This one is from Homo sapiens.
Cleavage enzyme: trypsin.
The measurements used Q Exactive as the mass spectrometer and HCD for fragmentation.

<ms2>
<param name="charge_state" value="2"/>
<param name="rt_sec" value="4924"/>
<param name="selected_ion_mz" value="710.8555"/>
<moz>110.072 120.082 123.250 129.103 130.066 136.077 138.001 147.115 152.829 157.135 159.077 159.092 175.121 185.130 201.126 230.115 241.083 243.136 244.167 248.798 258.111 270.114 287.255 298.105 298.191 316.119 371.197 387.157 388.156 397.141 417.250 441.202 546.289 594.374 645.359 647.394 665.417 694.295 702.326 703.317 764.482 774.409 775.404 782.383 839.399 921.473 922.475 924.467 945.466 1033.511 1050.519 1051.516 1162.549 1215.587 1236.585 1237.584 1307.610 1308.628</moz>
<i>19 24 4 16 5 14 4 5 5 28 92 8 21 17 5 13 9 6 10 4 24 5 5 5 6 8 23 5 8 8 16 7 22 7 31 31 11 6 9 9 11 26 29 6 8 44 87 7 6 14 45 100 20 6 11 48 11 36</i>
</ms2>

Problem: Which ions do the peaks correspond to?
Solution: 175.121 = y1, 417.250 = y3, 546.289 = y4, 645.359 = y5, 774.409 = y6, 921.473 = y7, 1050.519 = y8, 1236.585 = y9, 1307.610 = y10, 185.130 = b2, 371.197 = b3, 1033.511 = y8-NH3, 157.135 = a2, 387.157 = internal AE[Carbamidomethyl]E, 120.082 = imm. F

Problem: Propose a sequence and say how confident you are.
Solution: IAE[Carbamidomethyl]EFEVELER
How sure: 90%

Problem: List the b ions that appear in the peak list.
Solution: b2 and b3.